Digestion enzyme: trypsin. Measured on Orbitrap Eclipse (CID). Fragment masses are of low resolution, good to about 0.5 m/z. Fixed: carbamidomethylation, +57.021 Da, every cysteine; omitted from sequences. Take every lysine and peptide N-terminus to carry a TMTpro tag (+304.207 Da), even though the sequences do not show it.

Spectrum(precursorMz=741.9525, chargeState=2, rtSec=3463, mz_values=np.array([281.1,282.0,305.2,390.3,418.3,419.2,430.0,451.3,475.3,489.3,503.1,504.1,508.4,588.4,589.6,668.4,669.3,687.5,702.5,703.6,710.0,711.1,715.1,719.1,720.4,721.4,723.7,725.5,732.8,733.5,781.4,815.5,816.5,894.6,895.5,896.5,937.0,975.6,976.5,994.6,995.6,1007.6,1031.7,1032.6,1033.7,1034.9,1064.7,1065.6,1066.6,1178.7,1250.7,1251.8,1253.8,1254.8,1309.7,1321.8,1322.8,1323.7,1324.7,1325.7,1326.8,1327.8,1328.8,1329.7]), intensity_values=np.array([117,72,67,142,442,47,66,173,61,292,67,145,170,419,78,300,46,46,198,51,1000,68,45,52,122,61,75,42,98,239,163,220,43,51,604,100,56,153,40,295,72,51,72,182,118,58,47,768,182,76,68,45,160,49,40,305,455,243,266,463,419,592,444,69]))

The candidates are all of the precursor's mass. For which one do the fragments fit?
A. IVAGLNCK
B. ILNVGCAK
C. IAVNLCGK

C
b and y ions matched: 7 for A, 4 for B and 14 for C.

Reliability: 0.99
Assigned peaks: y1 +K (451.3); y2 +G (508.4); y3 +C (668.4); y4 +L (781.4); y5 +N (895.5); y6 +V (994.6); y7 +A (1065.6); b1 +I (418.3); b2 +A (489.3); b3 +V (588.4); b4 +N (702.5); b5 +L (815.5); b6 +C (975.6); b7 +G (1032.6); a1 (390.3); parent-H2O++ (732.8); b1 isotope (419.2); y3 isotope (669.3); b4 isotope (703.6); b5 isotope (816.5); y5 isotope (896.5); y6 isotope (995.6); b7 isotope (1033.7); y7 isotope (1066.6)